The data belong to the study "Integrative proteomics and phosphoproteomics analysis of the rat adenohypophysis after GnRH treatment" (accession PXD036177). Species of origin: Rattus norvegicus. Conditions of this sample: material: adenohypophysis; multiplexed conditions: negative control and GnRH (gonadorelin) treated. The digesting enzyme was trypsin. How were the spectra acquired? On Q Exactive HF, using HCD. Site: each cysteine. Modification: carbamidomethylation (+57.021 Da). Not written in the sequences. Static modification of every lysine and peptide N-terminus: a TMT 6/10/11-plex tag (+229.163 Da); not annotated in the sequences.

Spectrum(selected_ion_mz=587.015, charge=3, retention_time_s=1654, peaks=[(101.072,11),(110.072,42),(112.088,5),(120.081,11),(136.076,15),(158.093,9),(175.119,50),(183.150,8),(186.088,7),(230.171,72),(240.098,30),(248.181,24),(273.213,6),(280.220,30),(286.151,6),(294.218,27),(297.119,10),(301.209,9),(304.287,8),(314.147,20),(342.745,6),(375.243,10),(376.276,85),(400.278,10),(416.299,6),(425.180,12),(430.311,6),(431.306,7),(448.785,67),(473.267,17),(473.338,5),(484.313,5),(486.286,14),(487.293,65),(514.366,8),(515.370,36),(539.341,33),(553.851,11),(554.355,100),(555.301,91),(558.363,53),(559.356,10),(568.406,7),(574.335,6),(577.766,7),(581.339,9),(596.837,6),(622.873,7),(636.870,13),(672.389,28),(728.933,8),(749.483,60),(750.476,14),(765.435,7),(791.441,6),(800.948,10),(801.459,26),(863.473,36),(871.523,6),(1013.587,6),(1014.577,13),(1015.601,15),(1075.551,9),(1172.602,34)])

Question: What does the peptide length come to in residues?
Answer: Length: 11 residues.

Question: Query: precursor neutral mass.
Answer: It comes to 1758.023 Da, via (m/z − 1.00728) × 3.

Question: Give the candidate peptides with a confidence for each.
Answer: KPPDYNVALQR (near certain)

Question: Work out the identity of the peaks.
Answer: 230.171 is intact tag, 448.785 is b4++, 487.293 is y4, 175.119 is y1, 863.473 is y7, 1172.602 is y10, 672.389 is b8++, 294.218 is b1++, 136.076 is imm(Y), 636.870 is b7++, 101.072 is imm(Q), 158.093 is y1-NH3, 1075.551 is y9, 581.339 is precursor-NH3+++, 728.933 is b9++, 342.745 is b2++, 286.151 is y2-NH3, 112.088 is imm(R-NH3)

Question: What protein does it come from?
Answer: Rap guanine nucleotide exchange factor 2 (Rapgef2, F1M386), residues 1423 to 1433.

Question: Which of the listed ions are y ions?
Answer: y1, y4, y7, y9 and y10.